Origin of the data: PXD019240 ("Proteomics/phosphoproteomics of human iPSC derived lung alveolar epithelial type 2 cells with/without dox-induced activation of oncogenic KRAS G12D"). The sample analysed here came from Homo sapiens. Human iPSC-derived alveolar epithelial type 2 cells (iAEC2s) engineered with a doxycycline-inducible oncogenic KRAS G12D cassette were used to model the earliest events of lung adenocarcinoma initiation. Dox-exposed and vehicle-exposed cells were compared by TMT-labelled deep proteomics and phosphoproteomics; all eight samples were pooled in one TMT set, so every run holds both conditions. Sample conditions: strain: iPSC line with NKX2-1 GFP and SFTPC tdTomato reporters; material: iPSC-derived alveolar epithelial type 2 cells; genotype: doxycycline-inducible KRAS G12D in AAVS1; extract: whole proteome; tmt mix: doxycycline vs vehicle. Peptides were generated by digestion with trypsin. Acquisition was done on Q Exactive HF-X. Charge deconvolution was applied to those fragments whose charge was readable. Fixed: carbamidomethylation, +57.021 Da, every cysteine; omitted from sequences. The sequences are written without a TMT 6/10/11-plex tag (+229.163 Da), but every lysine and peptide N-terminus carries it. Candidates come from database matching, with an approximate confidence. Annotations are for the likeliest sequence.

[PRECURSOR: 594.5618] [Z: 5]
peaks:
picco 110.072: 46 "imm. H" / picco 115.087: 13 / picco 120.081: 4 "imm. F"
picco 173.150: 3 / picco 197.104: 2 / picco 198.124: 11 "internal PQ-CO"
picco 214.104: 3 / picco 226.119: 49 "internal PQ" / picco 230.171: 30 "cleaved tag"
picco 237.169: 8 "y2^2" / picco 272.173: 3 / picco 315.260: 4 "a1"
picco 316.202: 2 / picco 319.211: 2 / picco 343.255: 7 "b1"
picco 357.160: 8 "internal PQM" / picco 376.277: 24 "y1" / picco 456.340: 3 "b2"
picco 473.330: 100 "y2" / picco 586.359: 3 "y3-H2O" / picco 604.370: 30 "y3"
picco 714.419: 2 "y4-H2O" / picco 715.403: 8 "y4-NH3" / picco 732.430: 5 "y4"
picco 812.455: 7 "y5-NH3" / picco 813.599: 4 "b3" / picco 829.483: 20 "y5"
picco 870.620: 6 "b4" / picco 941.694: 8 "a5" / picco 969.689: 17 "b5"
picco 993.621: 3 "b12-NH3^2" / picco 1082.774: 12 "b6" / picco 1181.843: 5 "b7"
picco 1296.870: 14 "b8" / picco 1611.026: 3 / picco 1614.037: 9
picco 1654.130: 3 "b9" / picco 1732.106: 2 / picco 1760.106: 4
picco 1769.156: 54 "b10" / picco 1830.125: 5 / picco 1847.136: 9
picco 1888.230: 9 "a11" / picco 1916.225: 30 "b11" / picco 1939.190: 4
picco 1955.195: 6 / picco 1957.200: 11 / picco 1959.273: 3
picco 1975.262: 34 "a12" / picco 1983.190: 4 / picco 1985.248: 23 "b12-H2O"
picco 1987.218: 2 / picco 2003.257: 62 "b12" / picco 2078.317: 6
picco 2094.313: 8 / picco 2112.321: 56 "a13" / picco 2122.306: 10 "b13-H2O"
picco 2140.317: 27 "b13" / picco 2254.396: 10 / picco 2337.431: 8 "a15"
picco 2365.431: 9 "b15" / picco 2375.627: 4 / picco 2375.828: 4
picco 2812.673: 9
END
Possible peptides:
* LIKGVIVDKDFSHPQMPK | 99%
PTMs: only the fixed ones
Molecular formula: C126[13C]16H234N28[15N]4O33S
Calculated monoisotopic mass: 2967.7755 Da
Share of listed intensity explained: 85%
Bonds covered: 17 of 17
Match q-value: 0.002
From protein: T-complex protein 1 subunit epsilon (CCT5, P48643)
Species: Homo sapiens
Observed mass: 2967.773 Da
Residues the ladder does not order: none